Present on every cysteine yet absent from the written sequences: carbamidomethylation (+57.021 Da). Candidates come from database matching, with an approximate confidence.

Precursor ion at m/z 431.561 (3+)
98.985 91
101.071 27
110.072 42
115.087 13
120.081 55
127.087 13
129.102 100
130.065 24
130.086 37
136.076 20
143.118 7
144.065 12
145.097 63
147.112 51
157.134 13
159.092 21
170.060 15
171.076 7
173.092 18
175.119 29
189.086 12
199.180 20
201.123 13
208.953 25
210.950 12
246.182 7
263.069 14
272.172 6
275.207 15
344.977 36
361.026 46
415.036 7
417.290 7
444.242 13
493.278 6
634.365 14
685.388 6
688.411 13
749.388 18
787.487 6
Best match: TAADM[+15.9949]VNWLKK - 99%
Modifications: oxidation on M5
Backbone bonds with an ion: 5 of 10
Protein match: Protein disulfide-isomerase (DPMN_032325, A0A9D4M3R1)
Observed mass: 1291.661 Da
Order not fixed by the main ion series: T1-A2, A3-M5, N7-L9
Peak labels: y(1)-18 = 129.102, y(1)-17 = 130.086, a(2) = 145.097, y(1) = 147.112, Imm-W = 159.092, b(2) = 173.092, y(2) = 275.207, y(5) = 688.411, y(6) = 787.487

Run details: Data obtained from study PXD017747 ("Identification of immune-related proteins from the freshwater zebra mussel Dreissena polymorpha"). The sample comes from Dreissena polymorpha. Cleavage enzyme: trypsin. Instrument = Q Exactive HF.